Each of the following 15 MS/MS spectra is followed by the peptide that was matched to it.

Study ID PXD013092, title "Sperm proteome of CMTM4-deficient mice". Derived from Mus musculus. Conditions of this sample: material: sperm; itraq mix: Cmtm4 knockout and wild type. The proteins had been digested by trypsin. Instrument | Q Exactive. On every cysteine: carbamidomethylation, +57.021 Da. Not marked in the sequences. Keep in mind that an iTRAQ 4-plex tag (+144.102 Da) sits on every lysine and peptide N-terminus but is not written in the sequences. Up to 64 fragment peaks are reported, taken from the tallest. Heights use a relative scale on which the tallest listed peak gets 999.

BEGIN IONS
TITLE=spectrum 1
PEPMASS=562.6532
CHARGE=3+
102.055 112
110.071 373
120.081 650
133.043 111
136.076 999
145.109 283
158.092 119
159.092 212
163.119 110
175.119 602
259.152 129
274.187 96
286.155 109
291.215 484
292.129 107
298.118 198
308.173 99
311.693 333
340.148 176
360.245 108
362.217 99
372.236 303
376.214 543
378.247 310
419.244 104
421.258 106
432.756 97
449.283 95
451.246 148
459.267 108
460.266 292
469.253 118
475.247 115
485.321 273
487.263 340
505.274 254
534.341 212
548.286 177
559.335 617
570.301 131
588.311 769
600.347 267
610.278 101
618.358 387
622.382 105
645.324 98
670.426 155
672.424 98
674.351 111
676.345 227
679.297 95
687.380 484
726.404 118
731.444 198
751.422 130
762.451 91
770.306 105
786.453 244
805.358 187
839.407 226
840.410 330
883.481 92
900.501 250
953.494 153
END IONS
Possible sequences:
#1 NLSEVVNNIVWVR 99%
Protein's organism: Mus musculus
Fragment matches:
b4: 588.311
y4: 559.335
y1: 175.119
b5: 687.380
b2: 372.236
y3: 460.266
whole tag: 145.109
b6: 786.453
imm. W: 159.092
b4-H2O: 570.301
b1: 259.152
y1-NH3: 158.092
imm. E: 102.055
b3: 459.267
y5: 672.424
y2: 274.187

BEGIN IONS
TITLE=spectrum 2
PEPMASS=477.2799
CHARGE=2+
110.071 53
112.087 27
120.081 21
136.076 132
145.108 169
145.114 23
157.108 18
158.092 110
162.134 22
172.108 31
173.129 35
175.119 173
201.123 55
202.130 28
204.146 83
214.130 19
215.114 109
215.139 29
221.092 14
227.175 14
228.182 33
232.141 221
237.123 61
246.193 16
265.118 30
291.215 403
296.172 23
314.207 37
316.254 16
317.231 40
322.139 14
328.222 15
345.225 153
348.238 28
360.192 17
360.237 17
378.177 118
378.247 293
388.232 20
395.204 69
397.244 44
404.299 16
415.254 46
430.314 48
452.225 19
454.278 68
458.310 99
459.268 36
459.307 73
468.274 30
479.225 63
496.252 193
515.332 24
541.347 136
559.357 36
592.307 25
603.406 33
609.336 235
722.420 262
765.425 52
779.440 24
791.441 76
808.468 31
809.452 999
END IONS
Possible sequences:
#1 SLLTYGR 99%
Protein's organism: Mus musculus
Fragment matches:
b5: 722.420
y5: 609.336
b1: 232.141
y4: 496.252
y1: 175.119
whole tag: 145.108
b2: 345.225
b4-H2O: 541.347
imm. Y: 136.076
y3-NH3: 378.177
y1-NH3: 158.092
y2-NH3: 215.114
b3: 458.310
a1: 204.146
y3: 395.204
y4-NH3: 479.225
TY-CO internal: 237.123
a3: 430.314
a2: 317.231
b4: 559.357
TY internal: 265.118
precursor-H2O²⁺: 468.274
LT internal: 215.139
imm. R-NH3: 112.087
y5-NH3: 592.307
b6: 779.440
y2-H2O: 214.130
y1-H2O: 157.108
LLT internal: 328.222
TYG internal: 322.139
YG internal: 221.092
LL internal: 227.175

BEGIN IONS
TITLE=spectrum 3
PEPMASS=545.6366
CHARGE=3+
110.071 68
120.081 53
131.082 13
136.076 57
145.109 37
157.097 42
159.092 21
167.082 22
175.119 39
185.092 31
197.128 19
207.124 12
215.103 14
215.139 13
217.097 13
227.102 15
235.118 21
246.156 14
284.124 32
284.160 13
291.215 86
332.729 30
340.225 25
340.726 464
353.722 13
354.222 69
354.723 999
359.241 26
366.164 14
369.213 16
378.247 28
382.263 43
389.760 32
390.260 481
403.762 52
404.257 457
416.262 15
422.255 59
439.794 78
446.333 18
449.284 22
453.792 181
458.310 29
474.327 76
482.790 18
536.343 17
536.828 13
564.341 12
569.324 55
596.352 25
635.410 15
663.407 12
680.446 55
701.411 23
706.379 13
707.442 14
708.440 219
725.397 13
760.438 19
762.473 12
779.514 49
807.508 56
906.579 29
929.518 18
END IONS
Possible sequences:
#1 TLVWGLDHFMK 90%
Protein's organism: Mus musculus
Fragment matches:
y1: 291.215
imm. H: 110.071
y2: 422.255
y3: 569.324
imm. F: 120.081
whole tag: 145.109
b3: 458.310
b2: 359.241
b5: 701.411
imm. W: 159.092
b7: 929.518
b1: 246.156
y4: 706.379

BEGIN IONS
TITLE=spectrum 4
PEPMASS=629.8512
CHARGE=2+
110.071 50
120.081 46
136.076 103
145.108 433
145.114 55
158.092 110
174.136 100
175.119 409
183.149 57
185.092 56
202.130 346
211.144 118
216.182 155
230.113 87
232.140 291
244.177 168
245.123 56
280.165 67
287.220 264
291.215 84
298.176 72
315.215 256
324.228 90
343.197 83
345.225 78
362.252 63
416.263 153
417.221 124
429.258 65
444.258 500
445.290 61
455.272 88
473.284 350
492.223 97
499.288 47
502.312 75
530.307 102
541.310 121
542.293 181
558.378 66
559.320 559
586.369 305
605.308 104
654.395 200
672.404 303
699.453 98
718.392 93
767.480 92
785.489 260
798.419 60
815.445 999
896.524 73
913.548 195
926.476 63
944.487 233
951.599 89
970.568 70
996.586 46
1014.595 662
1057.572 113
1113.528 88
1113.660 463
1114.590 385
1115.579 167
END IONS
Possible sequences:
#1 GIEPLIMEGR 99%
Fragment matches:
y7: 815.445
b3: 444.258
whole tag: 145.108
y1: 175.119
b1: 202.130
y2: 232.140
a2: 287.220
b2: 315.215
y8: 944.487
b5: 654.395
a3: 416.263
b4: 541.310
PL internal: 211.144
y9: 1057.572
y1-NH3: 158.092
y5: 605.308
a1: 174.136
y4: 492.223
y6: 718.392
b6: 767.480
PLI internal: 324.228
PLIM internal: 455.272
y8-H2O: 926.476
y7-NH3: 798.419
PL-CO internal: 183.149

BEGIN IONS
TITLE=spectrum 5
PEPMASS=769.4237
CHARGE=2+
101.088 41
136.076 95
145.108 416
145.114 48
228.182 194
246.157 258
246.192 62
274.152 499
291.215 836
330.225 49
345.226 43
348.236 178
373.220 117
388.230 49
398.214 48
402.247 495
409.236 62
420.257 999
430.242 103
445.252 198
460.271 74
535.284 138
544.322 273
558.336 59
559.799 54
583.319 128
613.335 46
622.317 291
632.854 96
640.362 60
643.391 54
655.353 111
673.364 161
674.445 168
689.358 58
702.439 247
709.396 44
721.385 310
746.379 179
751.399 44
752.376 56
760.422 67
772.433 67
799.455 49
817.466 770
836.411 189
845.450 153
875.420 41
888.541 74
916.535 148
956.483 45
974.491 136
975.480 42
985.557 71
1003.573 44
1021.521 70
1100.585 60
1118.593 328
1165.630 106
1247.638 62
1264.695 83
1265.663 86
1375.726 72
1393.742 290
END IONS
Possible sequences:
#1 EVGKDVSDEK 99%
Protein's organism: Mus musculus
Fragment matches:
y2: 420.257
y1: 291.215
b5: 817.466
b1: 274.152
a3: 402.247
whole tag: 145.108
b8: 1118.593
y5: 721.385
y4: 622.317
VGKD internal: 544.322
a1: 246.157
b4: 702.439
GKD internal: 445.252
y6: 836.411
a4: 674.445
b6: 916.535
y3: 535.284
y8²⁺: 583.319
b2: 373.220
y8: 1165.630
b3: 430.242
y9²⁺: 632.854
y9: 1264.695
a6: 888.541
b7-H2O: 985.557
precursor-H2O²⁺: 760.422
b9: 1247.638
b5²⁺: 409.236
b8-H2O: 1100.585
b8²⁺: 559.799
b5-H2O: 799.455
KD internal: 388.230
GK internal: 330.225
b7: 1003.573
a2: 345.226

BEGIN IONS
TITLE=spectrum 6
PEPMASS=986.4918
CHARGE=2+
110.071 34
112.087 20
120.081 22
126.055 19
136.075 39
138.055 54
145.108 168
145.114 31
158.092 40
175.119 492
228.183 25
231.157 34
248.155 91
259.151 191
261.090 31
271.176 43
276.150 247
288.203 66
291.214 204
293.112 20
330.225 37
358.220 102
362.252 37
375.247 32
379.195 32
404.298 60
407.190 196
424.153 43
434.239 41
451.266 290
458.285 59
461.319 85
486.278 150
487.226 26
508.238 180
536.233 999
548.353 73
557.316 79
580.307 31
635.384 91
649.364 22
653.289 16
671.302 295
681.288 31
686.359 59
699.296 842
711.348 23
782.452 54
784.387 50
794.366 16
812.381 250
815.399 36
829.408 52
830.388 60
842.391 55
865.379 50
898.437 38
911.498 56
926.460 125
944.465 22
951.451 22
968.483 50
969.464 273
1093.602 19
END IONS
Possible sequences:
#1 NVQAEEM[Oxidation]VEFSSGLK 90%
Protein's organism: Mus musculus
Fragment matches:
y1: 291.214
b1: 259.151
whole tag: 145.108
b3: 486.278
b2: 358.220
y5: 635.384
y3: 461.319
b4: 557.316
y4: 548.353
y2: 404.298
b5: 686.359
a3: 458.285
y7: 911.498
y6: 782.452
b7-CH4SO: 898.437
a2: 330.225
b6: 815.399
a1: 231.157
imm. F: 120.081
y9-CH4SO: 1093.602

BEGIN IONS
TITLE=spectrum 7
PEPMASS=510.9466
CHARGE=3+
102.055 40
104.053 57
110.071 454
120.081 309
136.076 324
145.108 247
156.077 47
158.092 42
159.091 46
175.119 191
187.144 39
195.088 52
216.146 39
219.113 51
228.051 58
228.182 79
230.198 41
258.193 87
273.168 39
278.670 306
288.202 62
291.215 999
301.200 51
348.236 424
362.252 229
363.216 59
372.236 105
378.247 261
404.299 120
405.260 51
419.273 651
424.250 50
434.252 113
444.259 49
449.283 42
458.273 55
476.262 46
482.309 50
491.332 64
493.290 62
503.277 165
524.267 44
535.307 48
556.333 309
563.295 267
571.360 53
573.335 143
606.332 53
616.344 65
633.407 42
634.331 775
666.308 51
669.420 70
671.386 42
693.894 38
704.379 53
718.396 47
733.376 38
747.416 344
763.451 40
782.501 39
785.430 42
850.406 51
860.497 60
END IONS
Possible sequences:
#1 QVMMFSATLSK 98%
Protein's organism: Mus musculus
Fragment matches:
y1: 291.215
imm. F: 120.081
y2: 378.247
whole tag: 145.108
b3: 503.277
b2: 372.236
y3: 491.332
imm. M: 104.053
b6-H2O: 850.406
b1: 273.168

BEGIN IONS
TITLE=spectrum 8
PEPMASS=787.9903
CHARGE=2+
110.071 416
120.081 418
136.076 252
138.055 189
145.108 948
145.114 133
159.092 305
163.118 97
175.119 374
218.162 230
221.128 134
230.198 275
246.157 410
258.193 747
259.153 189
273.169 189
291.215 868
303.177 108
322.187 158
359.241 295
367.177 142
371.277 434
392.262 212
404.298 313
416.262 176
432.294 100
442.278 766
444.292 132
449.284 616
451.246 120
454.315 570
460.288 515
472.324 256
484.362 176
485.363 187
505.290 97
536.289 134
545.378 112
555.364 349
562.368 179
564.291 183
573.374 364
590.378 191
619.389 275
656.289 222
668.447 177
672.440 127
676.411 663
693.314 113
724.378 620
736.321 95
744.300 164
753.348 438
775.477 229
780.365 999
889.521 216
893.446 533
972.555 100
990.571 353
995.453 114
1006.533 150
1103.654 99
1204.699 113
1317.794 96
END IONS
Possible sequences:
#1 IITLTNVGGLGTK 99%
Protein's organism: Mus musculus
Fragment matches:
whole tag: 145.108
y1: 291.215
b1: 258.193
y6: 676.411
y3: 449.284
b3-H2O: 454.315
b2: 371.277
y9: 990.571
y5: 619.389
a1: 230.198
b3: 472.324
y7: 775.477
y8: 889.521
y2: 392.262
y4: 562.368
b5-H2O: 668.447
y11: 1204.699
y9-H2O: 972.555
y10: 1103.654
y12: 1317.794

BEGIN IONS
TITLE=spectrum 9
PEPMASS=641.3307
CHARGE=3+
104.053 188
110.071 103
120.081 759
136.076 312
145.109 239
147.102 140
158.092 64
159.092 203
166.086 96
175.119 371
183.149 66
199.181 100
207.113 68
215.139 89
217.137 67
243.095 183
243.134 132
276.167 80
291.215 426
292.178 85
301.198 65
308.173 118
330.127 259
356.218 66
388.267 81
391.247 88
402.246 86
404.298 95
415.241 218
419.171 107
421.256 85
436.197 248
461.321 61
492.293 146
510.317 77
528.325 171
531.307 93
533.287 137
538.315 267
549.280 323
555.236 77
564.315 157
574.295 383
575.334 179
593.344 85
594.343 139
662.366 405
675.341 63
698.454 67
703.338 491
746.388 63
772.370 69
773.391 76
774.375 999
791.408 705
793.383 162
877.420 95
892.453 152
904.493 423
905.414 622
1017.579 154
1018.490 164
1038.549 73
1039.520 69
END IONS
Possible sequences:
#1 GVGTDEAMLIEILCTR 98%
Protein's organism: Mus musculus
Fragment matches:
b7: 774.375
y6: 791.408
b8: 905.414
b6: 703.338
y7: 904.493
y5: 662.366
b5: 574.295
y1: 175.119
y4: 549.280
y3: 436.197
whole tag: 145.109
imm. M: 104.053
b9: 1018.490
y8: 1017.579
IE internal: 243.134
y3-NH3: 419.171
a8: 877.420
IE-CO internal: 215.139
y2: 276.167
y6-H2O: 773.391
LIE internal: 356.218
b2: 301.198
y1-NH3: 158.092
a6: 675.341

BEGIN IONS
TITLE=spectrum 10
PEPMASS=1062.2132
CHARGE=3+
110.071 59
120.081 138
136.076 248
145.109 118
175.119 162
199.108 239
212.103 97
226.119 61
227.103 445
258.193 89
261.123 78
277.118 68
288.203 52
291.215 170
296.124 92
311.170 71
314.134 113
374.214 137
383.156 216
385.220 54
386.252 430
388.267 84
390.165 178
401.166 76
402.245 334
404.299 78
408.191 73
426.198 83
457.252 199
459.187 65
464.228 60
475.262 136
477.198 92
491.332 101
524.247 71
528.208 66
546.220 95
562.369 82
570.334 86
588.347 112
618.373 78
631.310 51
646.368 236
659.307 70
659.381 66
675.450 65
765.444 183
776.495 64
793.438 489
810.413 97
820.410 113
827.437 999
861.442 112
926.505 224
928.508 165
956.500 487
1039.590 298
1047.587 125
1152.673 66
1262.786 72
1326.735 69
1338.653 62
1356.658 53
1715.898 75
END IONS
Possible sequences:
#1 IQPYFYPTDSIPEYSSILVPNVDNIR 99%
Protein's organism: Mus musculus
Fragment matches:
y7: 827.437
b5: 793.438
b6: 956.500
PE internal: 227.103
b2: 386.252
y3: 402.245
y9: 1039.590
imm. Y: 136.076
PT internal: 199.108
b4: 646.368
y8: 926.505
a5: 765.444
PEY internal: 390.165
a6: 928.508
y1: 175.119
imm. F: 120.081
whole tag: 145.109
PTD internal: 314.134
y7-NH3: 810.413
PN internal: 212.103
YPTD internal: 477.198
PTD-H2O internal: 296.124
b1: 258.193
PNVD internal: 426.198
PY internal: 261.123
a4: 618.373
PTDS internal: 401.166
y15: 1715.898
PYF internal: 408.191
VPN internal: 311.170
y12: 1326.735
y10: 1152.673
b10-H2O: 1338.653
QP internal: 226.119
y3-NH3: 385.220
b10: 1356.658
y2: 288.203

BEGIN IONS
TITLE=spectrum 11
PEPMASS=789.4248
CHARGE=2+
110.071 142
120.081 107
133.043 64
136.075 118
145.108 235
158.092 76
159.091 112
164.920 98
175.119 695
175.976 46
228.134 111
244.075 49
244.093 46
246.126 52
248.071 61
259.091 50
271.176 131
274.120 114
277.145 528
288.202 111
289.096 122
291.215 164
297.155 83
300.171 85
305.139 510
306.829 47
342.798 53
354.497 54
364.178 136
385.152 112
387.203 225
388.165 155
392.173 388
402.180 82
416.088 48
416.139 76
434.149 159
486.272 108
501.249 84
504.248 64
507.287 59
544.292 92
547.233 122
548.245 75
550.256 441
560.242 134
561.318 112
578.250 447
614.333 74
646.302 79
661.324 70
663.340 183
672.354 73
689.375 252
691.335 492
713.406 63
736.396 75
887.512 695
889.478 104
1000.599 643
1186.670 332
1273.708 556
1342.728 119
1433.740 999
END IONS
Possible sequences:
#1 CSWLVVQCLLR 99%
Protein's organism: Mus musculus
Fragment matches:
y7: 887.512
y1: 175.119
y8: 1000.599
y10: 1273.708
a1: 277.145
b1: 305.139
b4: 691.335
b3: 578.250
a3: 550.256
b2: 392.173
y9: 1186.670
y5: 689.375
whole tag: 145.108
SWL internal: 387.203
a4: 663.340
VQC internal: 388.165
a2: 364.178
b3-H2O: 560.242
y2-NH3: 271.176
QC internal: 289.096
SW internal: 274.120
y4: 561.318
imm. W: 159.091
y2: 288.202
VQ internal: 228.134
SWLV internal: 486.272
b6: 889.478
y4-NH3: 544.292
WL internal: 300.171
VQCL internal: 501.249
QCL internal: 402.180
y1-NH3: 158.092
y5-NH3: 672.354
imm. C(cam): 133.043
SW-CO internal: 246.126

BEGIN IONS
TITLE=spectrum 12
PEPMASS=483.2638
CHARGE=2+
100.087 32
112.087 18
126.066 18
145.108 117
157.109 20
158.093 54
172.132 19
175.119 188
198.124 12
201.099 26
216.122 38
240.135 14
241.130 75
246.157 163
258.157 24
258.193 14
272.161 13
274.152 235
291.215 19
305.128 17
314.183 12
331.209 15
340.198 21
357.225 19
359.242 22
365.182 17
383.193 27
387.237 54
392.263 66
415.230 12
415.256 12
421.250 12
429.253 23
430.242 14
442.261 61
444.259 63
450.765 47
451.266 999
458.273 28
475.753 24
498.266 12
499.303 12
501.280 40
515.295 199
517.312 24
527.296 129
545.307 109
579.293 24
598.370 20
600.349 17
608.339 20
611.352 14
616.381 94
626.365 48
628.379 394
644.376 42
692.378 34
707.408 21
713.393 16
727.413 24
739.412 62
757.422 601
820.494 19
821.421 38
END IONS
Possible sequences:
#1 ELGTVM[Oxidation]R 99%
Fragment matches:
precursor-CH4SO²⁺: 451.266
y6-CH4SO: 628.379
b1: 274.152
y5-CH4SO: 515.295
y1: 175.119
a1: 246.157
b4-H2O: 527.296
whole tag: 145.108
b4: 545.307
a5: 616.381
b3: 444.259
b2: 387.237
y1-NH3: 158.093
b5-H2O: 626.365
b5: 644.376
y6: 692.378
y4-CH4SO: 458.273
a4: 517.312
y5: 579.293
b6-CH4SO: 727.413
y2-CH4SO: 258.157
a2: 359.242
y1-H2O: 157.109
y3-CH4SO: 357.225
imm. R-NH3: 112.087
y2-NH3: 305.128
LGT internal: 272.161

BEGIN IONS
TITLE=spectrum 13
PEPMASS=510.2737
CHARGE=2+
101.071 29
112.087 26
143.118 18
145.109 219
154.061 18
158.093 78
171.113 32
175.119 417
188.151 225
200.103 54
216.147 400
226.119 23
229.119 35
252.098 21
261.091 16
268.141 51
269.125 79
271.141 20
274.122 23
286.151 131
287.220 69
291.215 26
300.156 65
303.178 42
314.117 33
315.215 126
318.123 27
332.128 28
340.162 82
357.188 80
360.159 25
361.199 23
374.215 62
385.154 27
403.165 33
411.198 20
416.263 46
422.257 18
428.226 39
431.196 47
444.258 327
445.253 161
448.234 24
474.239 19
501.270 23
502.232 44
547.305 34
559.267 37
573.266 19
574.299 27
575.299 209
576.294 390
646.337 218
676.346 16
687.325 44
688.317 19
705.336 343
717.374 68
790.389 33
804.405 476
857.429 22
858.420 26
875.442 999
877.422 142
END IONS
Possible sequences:
#1 AVEMAAQR 99%
Protein's organism: Mus musculus
Fragment matches:
y7: 804.405
y1: 175.119
b1: 216.147
y5: 576.294
y6: 705.336
b3: 444.258
a1: 188.151
whole tag: 145.109
b5: 646.337
b4: 575.299
y4: 445.253
y2-NH3: 286.151
b2: 315.215
y3-NH3: 357.188
y1-NH3: 158.093
a2: 287.220
b6: 717.374
y3: 374.215
AQ internal: 200.103
VEMA internal: 431.196
a3: 416.263
y6-H2O: 687.325
y2: 303.178
y4-NH3: 428.226
y5-NH3: 559.267
VE internal: 229.119
a4: 547.305
EMAA internal: 403.165
EMA-H2O internal: 314.117
imm. Q: 101.071
EMA internal: 332.128
imm. R-NH3: 112.087
VEM internal: 360.159
MAA internal: 274.122
precursor-H2O²⁺: 501.270
AAQ internal: 271.141
EM internal: 261.091

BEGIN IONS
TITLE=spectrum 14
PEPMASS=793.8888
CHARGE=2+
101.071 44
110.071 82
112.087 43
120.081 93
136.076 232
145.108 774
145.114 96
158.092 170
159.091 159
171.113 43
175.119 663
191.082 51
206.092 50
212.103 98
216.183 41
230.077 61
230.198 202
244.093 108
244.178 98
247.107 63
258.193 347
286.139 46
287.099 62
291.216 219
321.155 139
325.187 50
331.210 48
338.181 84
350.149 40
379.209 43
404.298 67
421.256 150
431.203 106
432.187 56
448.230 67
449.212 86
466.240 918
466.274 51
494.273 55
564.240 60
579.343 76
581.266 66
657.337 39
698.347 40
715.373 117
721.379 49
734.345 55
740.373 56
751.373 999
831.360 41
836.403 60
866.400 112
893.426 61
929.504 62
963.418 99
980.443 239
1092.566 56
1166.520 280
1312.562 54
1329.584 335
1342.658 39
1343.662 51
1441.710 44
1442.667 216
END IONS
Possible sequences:
#1 IYWNDGLDQYR 99%
Protein's organism: Mus musculus
Fragment matches:
y6: 751.373
y3: 466.240
whole tag: 145.108
y1: 175.119
b1: 258.193
y10: 1329.584
y9: 1166.520
y8: 980.443
imm. Y: 136.076
a1: 230.198
y1-NH3: 158.092
imm. W: 159.091
b2: 421.256
y2-NH3: 321.155
y7: 866.400
DQ internal: 244.093
y8-NH3: 963.418
y3-NH3: 449.212
y2: 338.181
a3: 579.343
y3-H2O: 448.230
y4: 581.266
NDG internal: 287.099
ND internal: 230.077
b6: 893.426
b5: 836.403
y4-NH3: 564.240
y6-NH3: 734.345
y10-NH3: 1312.562
b4: 721.379
DGL internal: 286.139
imm. Q: 101.071
GL internal: 171.113
imm. R-NH3: 112.087
YW internal: 350.149

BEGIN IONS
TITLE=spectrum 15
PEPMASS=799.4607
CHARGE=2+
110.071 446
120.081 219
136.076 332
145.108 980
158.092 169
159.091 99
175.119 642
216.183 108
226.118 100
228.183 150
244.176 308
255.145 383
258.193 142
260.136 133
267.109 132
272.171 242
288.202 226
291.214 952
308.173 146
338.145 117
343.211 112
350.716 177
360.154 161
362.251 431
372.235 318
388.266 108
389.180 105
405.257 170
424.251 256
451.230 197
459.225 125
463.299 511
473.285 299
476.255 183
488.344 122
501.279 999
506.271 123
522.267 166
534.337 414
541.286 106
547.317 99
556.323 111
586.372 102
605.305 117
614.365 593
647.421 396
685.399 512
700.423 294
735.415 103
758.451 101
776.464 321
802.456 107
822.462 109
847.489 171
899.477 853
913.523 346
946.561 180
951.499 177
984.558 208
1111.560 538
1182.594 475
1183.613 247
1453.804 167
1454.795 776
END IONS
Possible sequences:
#1 VQELAHELATAK 99%
Protein's organism: Mus musculus
Fragment matches:
b3: 501.279
whole tag: 145.108
y1: 291.214
b4: 614.365
b5: 685.399
y3: 463.299
imm. H: 110.071
y2: 362.251
y4: 534.337
y5: 647.421
y7: 913.523
y6: 776.464
b2: 372.235
b1: 244.176
a3: 473.285
y8: 984.558
ELAH internal: 451.230
b7²⁺: 476.255
b7: 951.499
HE internal: 267.109
AHE internal: 338.145
b6: 822.462
a1: 216.183
a4: 586.372
y6-H2O: 758.451